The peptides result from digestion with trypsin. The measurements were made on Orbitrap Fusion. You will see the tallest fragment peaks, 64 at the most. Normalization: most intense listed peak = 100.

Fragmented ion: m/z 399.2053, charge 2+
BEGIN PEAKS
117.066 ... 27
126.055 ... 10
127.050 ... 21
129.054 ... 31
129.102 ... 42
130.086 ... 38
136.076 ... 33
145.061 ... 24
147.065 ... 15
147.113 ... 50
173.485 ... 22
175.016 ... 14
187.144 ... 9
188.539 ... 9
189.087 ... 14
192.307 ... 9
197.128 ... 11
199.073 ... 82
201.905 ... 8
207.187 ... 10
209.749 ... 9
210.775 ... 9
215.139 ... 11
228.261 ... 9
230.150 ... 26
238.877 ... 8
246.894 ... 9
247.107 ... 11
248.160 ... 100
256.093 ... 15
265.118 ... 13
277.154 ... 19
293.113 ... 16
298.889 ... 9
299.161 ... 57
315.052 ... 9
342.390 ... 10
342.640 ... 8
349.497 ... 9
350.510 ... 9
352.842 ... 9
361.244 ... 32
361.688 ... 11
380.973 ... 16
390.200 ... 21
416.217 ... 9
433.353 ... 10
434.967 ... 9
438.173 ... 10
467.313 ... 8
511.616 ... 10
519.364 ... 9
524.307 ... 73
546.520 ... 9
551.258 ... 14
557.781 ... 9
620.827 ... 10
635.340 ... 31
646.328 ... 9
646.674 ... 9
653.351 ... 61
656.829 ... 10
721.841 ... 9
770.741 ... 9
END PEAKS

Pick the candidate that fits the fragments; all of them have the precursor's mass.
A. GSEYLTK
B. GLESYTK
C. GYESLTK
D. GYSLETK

Option A.

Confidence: 0.99
Identified fragments: a2 at 117.066 | b2-18 at 127.050 | y1-18 at 129.102 | y1-17 at 130.086 | imm. Y at 136.076 | b2 at 145.061 | y1 at 147.113 | int LT-28 at 187.144 | int LT-18 at 197.128 | int LT at 215.139 | y2-18 at 230.150 | y2 at 248.160 | b3-18 at 256.093 | int EY-28 at 265.118 | int YL at 277.154 | int EY at 293.113 | y3 at 361.244 | y6-18^2 at 361.688 | precursor-18^2 at 390.200 | y4 at 524.307 | y5-18 at 635.340 | y5 at 653.351